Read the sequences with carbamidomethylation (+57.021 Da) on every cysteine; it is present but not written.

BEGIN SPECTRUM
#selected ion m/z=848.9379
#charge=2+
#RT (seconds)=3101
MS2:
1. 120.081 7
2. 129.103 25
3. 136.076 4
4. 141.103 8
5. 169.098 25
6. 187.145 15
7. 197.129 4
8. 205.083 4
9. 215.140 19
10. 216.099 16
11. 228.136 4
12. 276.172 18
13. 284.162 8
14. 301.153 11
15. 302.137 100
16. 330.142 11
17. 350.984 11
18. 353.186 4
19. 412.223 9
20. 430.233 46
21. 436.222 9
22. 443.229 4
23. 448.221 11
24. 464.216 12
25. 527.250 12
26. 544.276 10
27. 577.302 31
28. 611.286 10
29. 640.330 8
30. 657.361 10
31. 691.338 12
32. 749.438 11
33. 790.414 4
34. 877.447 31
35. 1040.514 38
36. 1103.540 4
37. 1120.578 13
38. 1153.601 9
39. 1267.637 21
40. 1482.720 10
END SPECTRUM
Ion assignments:
205.083,y2 +AD
302.137,y3 +P
577.302,y5 +FK
790.414,y7 +NV
877.447,y8 +S
1040.514,y9 +Y
1153.601,y10 +L
1482.720,y13 +SQN
215.140,b2 +LT
430.233,b4 +SQ
544.276,b5 +N
657.361,b6 +L
1120.578,b10
1267.637,b11 +F
197.129,b2-H2O
284.162,b3-H2O
412.223,b4-H2O
527.250,b5-NH3
640.330,b6-NH3
1103.540,b10-NH3
187.145,a2
141.103,internal-PA-CO
169.098,internal-PA
216.099,internal-SQ
228.136,internal-NL
276.172,internal-FK
301.153,internal-SNV
330.142,internal-SQN
443.229,internal-SQNL
448.221,internal-SNVF
464.216,internal-YSNV
120.081,immonium F
136.076,immonium Y
Peptide call: LTSQNLYSNVFKPAD
Probability correct: 0.99
Mods: none; Molecular formula: C76H117N19O25; Calculated monoisotopic mass: 1695.8468 Da; Intensity explained: 87%; Source protein: C3a anaphylatoxin chemotactic receptor (C3AR1, Q16581); Location: 249-263; Precursor neutral mass: 1695.861 Da; Order taken from the database: L1-T2, S3-Q4, N9-V10, A14-D15

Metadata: Species of origin: Homo sapiens. Fragmentation type: HCD.